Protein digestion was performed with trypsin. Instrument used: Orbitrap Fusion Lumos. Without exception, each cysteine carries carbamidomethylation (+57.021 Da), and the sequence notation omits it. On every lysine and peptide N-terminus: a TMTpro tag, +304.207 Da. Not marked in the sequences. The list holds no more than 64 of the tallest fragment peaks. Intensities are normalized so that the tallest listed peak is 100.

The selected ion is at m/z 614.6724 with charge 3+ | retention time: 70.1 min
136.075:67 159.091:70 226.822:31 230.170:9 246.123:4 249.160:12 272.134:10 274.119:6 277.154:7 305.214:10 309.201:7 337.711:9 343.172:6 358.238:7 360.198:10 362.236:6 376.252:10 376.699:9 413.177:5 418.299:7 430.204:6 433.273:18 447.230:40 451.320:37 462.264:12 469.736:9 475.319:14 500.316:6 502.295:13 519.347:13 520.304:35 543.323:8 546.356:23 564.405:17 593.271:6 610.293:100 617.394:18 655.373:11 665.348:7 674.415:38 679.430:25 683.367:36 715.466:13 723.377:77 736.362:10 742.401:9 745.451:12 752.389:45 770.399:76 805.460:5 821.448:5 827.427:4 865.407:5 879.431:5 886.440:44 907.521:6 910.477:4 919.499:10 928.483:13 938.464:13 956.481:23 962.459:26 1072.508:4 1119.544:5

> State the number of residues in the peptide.
The peptide has 12 residues.

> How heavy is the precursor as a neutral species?
By the relation M = (m/z − 1.00728) × 3, M is 1840.995 Da.

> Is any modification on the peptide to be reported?
Yes. Reportable: oxidation on M9.

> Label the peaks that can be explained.
mz,ion
305.214,tag ion
376.252,b1
451.320,y1
462.264,y5^2+
475.319,b2
546.356,b3
564.405,y2
617.394,b4
674.415,b5
679.430,y3
805.460,b6
919.499,b7

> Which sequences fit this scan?
AVAAGMNPM(ox)DLK (fairly high, 95%)
Probably co-isolated: GASYSWYLYSANR (3+), giving y3 360.198, b2 433.273, y4 447.230, b3 520.304, y5 610.293, b4 683.367, y6 723.377, b5 770.399, y7 886.440, b6 956.481, b7 1119.544